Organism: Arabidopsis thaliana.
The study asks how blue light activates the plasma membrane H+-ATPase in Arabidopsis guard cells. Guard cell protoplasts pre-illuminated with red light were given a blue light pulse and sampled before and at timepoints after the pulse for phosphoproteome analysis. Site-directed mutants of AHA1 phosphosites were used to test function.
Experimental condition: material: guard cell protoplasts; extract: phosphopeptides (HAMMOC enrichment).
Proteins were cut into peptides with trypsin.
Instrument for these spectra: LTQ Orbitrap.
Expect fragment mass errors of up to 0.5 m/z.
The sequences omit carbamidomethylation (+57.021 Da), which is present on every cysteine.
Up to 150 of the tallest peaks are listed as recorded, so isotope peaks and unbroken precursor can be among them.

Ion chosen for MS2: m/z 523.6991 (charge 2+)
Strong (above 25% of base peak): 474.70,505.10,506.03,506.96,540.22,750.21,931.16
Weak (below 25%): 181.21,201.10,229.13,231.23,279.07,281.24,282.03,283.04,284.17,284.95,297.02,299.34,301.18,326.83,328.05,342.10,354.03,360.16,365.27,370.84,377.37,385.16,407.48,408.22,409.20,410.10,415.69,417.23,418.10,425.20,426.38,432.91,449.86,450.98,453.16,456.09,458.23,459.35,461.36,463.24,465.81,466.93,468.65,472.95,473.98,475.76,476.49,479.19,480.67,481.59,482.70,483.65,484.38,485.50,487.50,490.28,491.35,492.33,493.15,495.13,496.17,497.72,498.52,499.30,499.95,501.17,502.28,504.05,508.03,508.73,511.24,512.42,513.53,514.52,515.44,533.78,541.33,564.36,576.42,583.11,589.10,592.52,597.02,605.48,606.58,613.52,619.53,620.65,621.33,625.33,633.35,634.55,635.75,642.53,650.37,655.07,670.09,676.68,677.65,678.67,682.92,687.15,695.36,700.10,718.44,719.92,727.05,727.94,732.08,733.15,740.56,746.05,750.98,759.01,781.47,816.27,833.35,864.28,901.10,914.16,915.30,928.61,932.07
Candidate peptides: {"VMEFNET(+79.97)P": "confident, 99%"}
PTMs: phosphorylation on T7 | Theoretical neutral mass: 1045.3828 Da | Precursor mass error: +0.8 ppm | Backbone bonds with an ion: 6 of 7 | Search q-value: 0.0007 | Order taken from the database: V1-M2
Fragment ions: b6 = 750.21; prec-H3PO4++ = 474.70; b4 = 506.96; b7 = 931.16; y4 = 540.22; y2-H2O = 279.07; y5 = 687.15; y2 = 297.02; b7-H3PO4 = 833.35; b6-NH3 = 733.15; b3 = 360.16; y5-NH3 = 670.09; b5 = 621.33; y3-H3PO4 = 328.05; y6 = 816.27; b4 M+1 = 508.03; b7 M+1 = 932.07; y5-H3PO4 = 589.10; b3-H2O = 342.10; y4 M+1 = 541.33